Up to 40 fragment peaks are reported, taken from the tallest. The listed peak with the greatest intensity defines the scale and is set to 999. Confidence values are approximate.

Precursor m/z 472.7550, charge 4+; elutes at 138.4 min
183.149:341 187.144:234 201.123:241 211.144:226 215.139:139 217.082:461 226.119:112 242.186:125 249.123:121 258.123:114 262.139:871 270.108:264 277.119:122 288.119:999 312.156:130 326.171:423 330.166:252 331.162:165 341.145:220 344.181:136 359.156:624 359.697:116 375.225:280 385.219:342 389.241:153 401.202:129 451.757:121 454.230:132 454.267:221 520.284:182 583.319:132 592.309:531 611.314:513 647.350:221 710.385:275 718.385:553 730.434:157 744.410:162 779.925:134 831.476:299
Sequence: RLDPEVFEAIANETKR
Match probability: 90%
Chemical formula: C82H134N24O27; Error: +3.1 ppm; Share of listed intensity explained: 27%; Protein match: Serine hydroxymethyltransferase (glyA, Q8KC36); Location: 8-23; Precursor neutral mass: 1886.991 Da; Residues whose order the peaks leave open: R1-D3, P4-E5, F7-E8, N12-R16
Fragment ions: 326.171 = LDP internal, 359.697 = y6++, 385.219 = b3, 451.757 = y8++, 583.319 = a5, 611.314 = b5, 647.350 = y5, 710.385 = b6, 718.385 = y6, 831.476 = y7

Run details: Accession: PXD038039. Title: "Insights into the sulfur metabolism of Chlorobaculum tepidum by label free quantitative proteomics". The sample was taken from Chlorobaculum tepidum TLS. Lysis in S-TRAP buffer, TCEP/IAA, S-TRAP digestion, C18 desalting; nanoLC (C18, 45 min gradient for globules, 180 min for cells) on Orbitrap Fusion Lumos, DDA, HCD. Recorded for this sample: material: whole cell lysate; time: 40 hours post incubation. Protein cleavage by trypsin. The technique used to fragment the peptides was HCD.